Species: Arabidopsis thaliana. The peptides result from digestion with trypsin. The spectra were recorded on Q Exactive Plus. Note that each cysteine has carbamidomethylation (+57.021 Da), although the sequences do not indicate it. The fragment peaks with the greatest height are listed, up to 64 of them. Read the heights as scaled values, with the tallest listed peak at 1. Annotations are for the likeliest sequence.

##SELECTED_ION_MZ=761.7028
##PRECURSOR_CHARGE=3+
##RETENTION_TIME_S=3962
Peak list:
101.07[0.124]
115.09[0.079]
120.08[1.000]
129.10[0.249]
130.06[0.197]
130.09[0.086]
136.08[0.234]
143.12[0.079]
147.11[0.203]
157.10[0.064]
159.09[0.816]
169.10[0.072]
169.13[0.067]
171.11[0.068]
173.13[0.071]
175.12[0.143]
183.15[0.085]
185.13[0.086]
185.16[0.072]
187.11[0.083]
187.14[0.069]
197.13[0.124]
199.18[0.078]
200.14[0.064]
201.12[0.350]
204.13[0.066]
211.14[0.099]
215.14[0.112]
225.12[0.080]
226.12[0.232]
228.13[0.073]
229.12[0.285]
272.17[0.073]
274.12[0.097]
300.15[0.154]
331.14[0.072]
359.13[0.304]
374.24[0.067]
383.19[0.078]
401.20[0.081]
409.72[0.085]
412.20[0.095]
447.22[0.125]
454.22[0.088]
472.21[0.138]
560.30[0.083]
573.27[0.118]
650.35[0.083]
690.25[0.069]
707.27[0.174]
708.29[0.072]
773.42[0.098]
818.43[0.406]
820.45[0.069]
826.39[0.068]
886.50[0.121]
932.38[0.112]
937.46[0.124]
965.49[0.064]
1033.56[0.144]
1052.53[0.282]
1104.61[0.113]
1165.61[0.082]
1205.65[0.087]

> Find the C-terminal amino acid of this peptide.
K = lysine.

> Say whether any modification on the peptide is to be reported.
No modifications to list.

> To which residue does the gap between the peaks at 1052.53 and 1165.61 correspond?
The gap amounts to 113.08; the matching residue is leucine or isoleucine (L/I) at residue mass 113.08.

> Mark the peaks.
147.11  y1
374.24  y3
650.35  y5
818.43  y7
409.72  y7++
965.49  y8
1052.53  y9
1165.61  y10
274.12  b2
331.14  b3
707.27  b6
932.38  b8
129.10  y1-H2O
130.09  y1-NH3
401.20  y7-NH3++
690.25  b6-NH3
412.20  PQW internal
101.07  Imm-Q
120.08  Imm-F
159.09  Imm-W

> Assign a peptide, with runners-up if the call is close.
ICGDNFPQWISFPAFEQVK (confidence 99%)

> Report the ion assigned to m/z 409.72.
m/z 409.72 is assigned as y7++, that is, the last 7 residues (PAFEQVK), charge 2+.